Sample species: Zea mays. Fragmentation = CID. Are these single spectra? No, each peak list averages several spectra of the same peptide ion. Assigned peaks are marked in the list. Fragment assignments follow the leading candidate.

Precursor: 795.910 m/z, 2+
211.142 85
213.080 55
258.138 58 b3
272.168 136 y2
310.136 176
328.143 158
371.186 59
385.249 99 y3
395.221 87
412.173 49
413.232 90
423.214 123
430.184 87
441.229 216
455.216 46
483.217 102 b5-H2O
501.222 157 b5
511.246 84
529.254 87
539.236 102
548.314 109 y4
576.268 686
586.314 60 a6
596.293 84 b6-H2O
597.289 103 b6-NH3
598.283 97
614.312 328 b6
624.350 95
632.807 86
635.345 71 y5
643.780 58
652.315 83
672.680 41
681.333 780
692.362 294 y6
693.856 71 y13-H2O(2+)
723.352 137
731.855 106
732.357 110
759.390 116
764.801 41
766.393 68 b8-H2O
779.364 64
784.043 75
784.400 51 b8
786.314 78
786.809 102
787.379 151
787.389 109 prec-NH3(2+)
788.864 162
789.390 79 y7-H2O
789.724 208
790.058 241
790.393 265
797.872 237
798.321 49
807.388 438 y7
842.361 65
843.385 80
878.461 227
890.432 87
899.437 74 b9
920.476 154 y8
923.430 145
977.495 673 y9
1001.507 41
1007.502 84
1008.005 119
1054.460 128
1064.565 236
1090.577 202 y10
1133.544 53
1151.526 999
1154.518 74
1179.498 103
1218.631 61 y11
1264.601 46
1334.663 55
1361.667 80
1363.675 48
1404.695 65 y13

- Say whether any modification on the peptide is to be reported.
  No modifications to list.

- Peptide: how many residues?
  15 residues.

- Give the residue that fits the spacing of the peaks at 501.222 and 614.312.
  Observed 113.090, residue mass 113.084, matched to leucine or isoleucine (L/I).

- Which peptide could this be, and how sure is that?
  1) SVADQLGLDGSYIPR | 99%